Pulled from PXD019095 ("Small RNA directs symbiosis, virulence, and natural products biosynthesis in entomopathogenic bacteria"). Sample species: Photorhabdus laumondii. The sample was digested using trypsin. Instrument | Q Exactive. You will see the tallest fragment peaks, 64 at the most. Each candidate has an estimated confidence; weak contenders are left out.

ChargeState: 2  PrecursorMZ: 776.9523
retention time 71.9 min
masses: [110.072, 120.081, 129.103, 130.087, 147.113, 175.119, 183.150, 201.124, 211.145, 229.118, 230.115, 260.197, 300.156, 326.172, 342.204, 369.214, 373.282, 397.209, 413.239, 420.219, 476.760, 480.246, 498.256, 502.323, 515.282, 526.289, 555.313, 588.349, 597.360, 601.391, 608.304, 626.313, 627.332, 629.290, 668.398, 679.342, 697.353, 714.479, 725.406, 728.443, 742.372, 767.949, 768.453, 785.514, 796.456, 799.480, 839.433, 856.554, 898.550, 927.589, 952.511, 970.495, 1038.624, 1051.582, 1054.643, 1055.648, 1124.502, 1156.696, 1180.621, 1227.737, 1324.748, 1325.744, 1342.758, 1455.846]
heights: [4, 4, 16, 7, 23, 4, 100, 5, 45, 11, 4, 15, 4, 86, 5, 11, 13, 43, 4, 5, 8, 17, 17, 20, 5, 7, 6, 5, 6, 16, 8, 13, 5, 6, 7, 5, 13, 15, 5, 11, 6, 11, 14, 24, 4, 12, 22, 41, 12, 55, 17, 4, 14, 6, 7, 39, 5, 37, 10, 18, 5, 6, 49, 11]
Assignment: PLDATQAAALVELLK
Assignment confidence: 0.99
Alternatives: n/a
PTMs: none
Molecular formula: C70H121N17O22
Monoisotopic mass: 1551.8872 Da
Intensity explained: 87%
Backbone bonds with an ion: 14 of 14
Neutral mass: 1551.890 Da
Stretches of unproven order: none
Peaks accounted for: 129.103 (y_1-H2O+), 130.087 (y_1-NH3+), 147.113 (y_1+), 183.150 (a_2+), 201.124 (internal LD-CO), 211.145 (b_2+), 229.118 (internal LD), 230.115 (internal TQ), 260.197 (y_2+), 300.156 (internal LDA), 326.172 (b_3+), 342.204 (internal LVE), 369.214 (a_4+), 373.282 (y_3+), 397.209 (b_4+), 413.239 (internal ALVE), 480.246 (b_5-H2O+), 498.256 (b_5+), 502.323 (y_4+), 601.391 (y_5+), 608.304 (b_6-H2O+), 626.313 (b_6+), 679.342 (b_7-H2O+), 697.353 (b_7+), 714.479 (y_6+), 767.949 (precursor-H2O++), 768.453 (precursor-H2O++ 13C), 785.514 (y_7+), 839.433 (b_9+), 856.554 (y_8+), 927.589 (y_9+), 952.511 (b_10+), 1038.624 (y_10-NH3+), 1051.582 (b_11+), 1055.648 (y_10+), 1156.696 (y_11+), 1180.621 (b_12+), 1227.737 (y_12+), 1324.748 (y_13-H2O+), 1325.744 (y_13-NH3+), 1342.758 (y_13+), 1455.846 (y_14+)